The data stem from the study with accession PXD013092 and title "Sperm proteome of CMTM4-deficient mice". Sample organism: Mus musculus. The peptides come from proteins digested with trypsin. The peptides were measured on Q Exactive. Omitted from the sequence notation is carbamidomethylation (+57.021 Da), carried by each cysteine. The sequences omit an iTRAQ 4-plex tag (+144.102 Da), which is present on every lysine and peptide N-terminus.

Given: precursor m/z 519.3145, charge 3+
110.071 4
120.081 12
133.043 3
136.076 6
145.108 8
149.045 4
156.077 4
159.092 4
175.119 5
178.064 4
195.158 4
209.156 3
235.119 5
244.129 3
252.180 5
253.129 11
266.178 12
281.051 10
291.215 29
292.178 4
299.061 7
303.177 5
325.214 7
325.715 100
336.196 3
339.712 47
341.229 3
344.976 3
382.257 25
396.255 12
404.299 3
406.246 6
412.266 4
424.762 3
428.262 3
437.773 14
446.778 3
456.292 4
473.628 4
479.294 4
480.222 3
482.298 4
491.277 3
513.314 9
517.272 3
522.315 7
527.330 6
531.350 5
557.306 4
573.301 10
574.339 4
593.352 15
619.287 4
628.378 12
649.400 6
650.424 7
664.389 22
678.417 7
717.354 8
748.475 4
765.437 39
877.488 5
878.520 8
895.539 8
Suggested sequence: KNFLTAAIRPH
Assignment confidence: 0.99
Theoretical neutral mass: 1554.9238 Da
Backbone bonds with an ion: 9 of 10
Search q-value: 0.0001
Taxon: Mus musculus
Order not shown by the fragments: I8-R9
Fragment ions: 110.071 Imm-H, 120.081 Imm-F, 145.108 intact tag, 156.077 y1+, 209.156 b1++, 235.119 y2-H2O+, 244.129 int TAA, 253.129 y2+, 266.178 b2++, 339.712 b3++, 341.229 int AIR, 396.255 b4++, 412.266 int AAIR, 437.773 b5-H2O++, 446.778 b5++, 482.298 b6++, 513.314 precursor-H2O+++, 522.315 y4+, 531.350 b2+, 593.352 y5+, 650.424 a3+, 664.389 y6+, 678.417 b3+, 765.437 y7+, 878.520 y8+